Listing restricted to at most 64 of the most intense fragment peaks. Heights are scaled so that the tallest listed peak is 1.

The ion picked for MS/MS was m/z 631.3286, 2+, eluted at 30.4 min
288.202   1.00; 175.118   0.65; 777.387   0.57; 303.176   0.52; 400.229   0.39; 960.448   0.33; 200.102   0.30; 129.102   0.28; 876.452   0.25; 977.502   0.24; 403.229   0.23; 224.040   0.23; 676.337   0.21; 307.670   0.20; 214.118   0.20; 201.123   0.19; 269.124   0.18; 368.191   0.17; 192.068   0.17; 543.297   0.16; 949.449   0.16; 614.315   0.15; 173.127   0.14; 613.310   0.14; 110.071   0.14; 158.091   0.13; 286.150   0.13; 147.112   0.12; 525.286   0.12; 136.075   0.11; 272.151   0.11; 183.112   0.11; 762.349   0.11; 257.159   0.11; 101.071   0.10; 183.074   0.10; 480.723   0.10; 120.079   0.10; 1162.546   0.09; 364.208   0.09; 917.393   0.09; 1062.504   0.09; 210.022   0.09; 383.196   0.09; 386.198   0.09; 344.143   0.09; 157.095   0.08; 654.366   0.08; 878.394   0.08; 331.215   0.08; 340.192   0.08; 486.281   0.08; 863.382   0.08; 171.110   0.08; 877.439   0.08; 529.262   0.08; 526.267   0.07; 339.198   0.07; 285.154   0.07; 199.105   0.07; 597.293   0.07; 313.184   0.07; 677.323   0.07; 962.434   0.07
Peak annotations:
175.118: y1
303.176: y3
400.229: y4
529.262: y5
676.337: y6
777.387: y7
876.452: y8
977.502: y9
157.095: b2
214.118: b3
285.154: b4
386.198: b5
158.091: y1-17
286.150: y3-17
383.196: y4-17
368.191: b5-18
129.102: a2
257.159: a4
120.079: Imm-F
Best candidate: VGGATVTFEPGAR
Confidence: confident, 99%
Runners-up: none close
Chemical formula: C55H88N16O18
Precursor error: -2.9 ppm
Matched intensity: 41%
Bond coverage: 10 of 12
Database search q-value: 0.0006
Order taken from the database: V1-G2, G11-A12

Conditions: The peptides result from digestion with trypsin. Spectra were acquired on Q Exactive HF.